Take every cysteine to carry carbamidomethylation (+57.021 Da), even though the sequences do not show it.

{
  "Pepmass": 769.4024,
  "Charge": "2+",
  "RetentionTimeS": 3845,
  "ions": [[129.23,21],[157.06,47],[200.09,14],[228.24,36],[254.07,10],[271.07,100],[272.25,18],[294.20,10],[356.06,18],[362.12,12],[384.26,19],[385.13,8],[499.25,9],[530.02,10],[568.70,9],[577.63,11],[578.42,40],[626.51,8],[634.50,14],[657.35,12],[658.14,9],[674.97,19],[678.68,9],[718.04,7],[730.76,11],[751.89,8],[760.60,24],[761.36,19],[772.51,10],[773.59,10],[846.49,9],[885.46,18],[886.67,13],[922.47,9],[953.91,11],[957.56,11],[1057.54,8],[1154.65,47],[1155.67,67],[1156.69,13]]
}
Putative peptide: [Carbamyl]-LNLPTALDSAHQSK
Assignment confidence: 80%
Alternative assignments: n/a
Peak identities: 129.23 a1 or y1-18, 157.06 b1, 254.07 b2-17, 271.07 b2, 362.12 y3, 384.26 b3, 499.25 y4, 634.50 y12(2+), 657.35 y6, 760.60 parent-18(2+), 772.51 y7, 885.46 y8, 1057.54 y10, 1154.65 y11

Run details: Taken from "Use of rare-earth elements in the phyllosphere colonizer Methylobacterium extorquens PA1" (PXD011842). organism=Methylorubrum extorquens PA1. Recorded for this sample: strain: PA1; material: bacterial cells; setting: in planta (Arabidopsis thaliana phyllosphere). Digested with trypsin. Spectra were recorded on Orbitrap Fusion using HCD fragmentation. Expect fragment mass errors of up to 0.5 m/z.